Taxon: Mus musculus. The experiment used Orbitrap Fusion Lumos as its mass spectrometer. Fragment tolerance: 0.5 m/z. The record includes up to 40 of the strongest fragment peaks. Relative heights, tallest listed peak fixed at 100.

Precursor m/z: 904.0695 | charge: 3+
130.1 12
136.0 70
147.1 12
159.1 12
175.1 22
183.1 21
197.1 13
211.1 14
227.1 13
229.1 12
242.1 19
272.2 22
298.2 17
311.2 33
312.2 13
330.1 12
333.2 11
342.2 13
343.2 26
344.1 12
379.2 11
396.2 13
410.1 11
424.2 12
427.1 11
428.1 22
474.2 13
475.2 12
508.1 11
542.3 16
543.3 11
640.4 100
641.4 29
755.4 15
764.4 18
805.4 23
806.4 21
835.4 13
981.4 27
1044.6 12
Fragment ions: none
Leading candidate: no peptide assigned